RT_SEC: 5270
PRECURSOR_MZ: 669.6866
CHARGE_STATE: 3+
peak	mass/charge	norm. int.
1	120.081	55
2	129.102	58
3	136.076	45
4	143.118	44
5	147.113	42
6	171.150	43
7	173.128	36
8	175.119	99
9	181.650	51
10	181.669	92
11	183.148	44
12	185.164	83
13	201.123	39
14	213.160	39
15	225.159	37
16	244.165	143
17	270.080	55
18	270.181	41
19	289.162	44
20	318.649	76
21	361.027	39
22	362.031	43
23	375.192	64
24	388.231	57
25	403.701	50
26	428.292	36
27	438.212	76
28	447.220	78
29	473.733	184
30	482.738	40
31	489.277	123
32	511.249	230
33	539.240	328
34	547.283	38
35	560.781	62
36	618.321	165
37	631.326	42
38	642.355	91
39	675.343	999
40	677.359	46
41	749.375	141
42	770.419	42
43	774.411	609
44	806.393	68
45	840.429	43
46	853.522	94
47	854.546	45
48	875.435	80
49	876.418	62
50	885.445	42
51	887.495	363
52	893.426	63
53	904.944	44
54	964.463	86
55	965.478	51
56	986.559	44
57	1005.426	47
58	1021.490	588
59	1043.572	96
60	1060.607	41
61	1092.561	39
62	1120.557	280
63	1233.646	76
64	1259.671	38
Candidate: HC[Carbamidomethyl]QLPIGSAGVLVGETVNR
Confidence in the match: confident
Other possibilities: none close
Modified residues: carbamidomethylation on C2
Elemental formula: C85H143N27O27S
Error: +0.6 ppm
Bonds covered: 15 of 18
From protein: ESX-1 secretion system protein EccE1 (eccE1, P9WJE9)
Protein positions: 333-351
Stretches of unproven order: H1-L4
Fragment annotation: 173.128 int TV-CO; 175.119 y(1); 185.164 int VL-CO; 201.123 int TV; 213.160 int VL; 270.181 int GVL; 289.162 y(2); 318.649 b(5)^2; 375.192 b(6)^2; 388.231 y(3); 403.701 b(7)^2; 438.212 b(8)-H2O^2; 447.220 b(8)^2; 473.733 b(9)-H2O^2; 482.738 b(9)^2; 489.277 y(4); 511.249 b(10)^2; 539.240 b(4); 560.781 b(11)^2; 618.321 y(5); 675.343 y(6); 749.375 b(6); 774.411 y(7); 806.393 b(7); 887.495 y(8); 893.426 b(8); 964.463 b(9); 986.559 y(9); 1021.490 b(10); 1092.561 a(11); 1120.557 b(11); 1233.646 b(12)

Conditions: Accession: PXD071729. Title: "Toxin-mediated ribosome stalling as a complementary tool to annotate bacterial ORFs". Sample species: Mycobacterium tuberculosis H37Rv. The sample was digested using trypsin. Mass spectrometer used: Orbitrap Eclipse.